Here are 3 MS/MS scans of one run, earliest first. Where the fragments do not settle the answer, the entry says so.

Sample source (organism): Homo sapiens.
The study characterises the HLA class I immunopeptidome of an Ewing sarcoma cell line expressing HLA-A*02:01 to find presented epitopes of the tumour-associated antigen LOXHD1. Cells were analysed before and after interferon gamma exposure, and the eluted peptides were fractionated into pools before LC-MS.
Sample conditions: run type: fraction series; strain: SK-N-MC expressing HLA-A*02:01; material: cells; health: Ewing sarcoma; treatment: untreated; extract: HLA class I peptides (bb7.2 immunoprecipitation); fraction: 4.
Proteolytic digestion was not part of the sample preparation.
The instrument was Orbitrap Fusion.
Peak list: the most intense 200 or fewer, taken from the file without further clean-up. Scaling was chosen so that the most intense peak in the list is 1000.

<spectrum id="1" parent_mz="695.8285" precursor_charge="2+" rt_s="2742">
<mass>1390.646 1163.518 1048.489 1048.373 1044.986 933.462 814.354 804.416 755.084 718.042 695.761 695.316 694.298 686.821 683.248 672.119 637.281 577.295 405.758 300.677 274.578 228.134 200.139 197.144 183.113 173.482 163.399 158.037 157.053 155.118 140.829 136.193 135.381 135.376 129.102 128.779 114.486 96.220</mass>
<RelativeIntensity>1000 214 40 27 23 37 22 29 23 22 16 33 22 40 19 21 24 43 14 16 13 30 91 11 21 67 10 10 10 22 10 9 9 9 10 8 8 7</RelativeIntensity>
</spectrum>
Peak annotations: y5 = 577.295, y7 = 804.416, y8 = 933.462, y9 = 1048.489, y10 = 1163.518, b2 = 228.134, b7 = 814.354, b11++ = 637.281, a2 = 200.139, parent-H2O++ = 686.821, parent = 1390.646
Rank 1: NLDDENIRTSDV (secure, 99%)
PTMs: none
Calculated monoisotopic mass: 1389.6372 Da
Organism: Homo sapiens

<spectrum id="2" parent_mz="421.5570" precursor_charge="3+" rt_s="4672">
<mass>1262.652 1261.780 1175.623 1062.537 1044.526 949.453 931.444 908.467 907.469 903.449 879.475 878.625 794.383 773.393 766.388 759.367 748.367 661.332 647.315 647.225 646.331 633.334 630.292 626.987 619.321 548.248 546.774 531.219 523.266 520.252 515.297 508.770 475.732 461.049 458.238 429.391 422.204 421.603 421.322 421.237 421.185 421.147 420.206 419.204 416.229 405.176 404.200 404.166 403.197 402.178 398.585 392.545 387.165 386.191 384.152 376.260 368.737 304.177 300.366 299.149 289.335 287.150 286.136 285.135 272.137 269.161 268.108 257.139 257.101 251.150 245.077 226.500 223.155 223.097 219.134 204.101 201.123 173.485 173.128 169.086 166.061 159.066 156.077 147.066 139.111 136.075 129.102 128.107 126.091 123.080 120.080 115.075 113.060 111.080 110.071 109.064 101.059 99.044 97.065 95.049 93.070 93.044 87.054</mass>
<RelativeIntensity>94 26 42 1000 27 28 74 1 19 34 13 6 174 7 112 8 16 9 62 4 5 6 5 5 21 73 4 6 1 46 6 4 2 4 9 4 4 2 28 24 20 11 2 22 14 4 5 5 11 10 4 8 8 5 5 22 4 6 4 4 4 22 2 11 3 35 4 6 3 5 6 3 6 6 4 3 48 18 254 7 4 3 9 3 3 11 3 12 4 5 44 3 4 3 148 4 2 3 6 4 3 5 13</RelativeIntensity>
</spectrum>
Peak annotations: y2 = 269.161, y3 = 416.229, y4 = 515.297, y6 = 759.367, y7++ = 458.238, y8 = 1062.537, y9 = 1175.623, y9+++ = 392.545, b2 = 201.123, b5 = 619.321, b6 = 748.367, y2-H2O = 251.150, y8-H2O = 1044.526, a2 = 173.128, parent = 1262.652, DE internal = 245.077, FH-CO internal = 257.139, RD internal = 272.137, FH internal = 285.135, FR internal = 304.177, FRD internal = 419.204, FRDE internal = 548.248, Imm-H = 110.071, Imm-F = 120.080, FH internal isotope = 286.136, FRD internal isotope = 420.206
Rank 1: SLFRDEVFHI (probable, 95%)
PTMs: none
Calculated monoisotopic mass: 1261.6455 Da
Organism: Homo sapiens

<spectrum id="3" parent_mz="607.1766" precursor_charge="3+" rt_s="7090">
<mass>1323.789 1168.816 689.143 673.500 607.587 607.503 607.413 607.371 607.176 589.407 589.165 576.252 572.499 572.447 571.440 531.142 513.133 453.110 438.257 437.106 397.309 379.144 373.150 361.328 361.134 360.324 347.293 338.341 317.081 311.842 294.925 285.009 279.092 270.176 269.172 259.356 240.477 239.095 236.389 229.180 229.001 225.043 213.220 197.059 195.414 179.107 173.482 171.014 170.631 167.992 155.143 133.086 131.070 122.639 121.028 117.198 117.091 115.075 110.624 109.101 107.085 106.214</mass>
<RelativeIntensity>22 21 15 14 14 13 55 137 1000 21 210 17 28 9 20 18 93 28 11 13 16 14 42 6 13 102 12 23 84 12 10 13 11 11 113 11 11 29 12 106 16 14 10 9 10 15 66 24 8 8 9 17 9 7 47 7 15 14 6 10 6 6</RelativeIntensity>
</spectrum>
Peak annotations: -
Rank 1: none found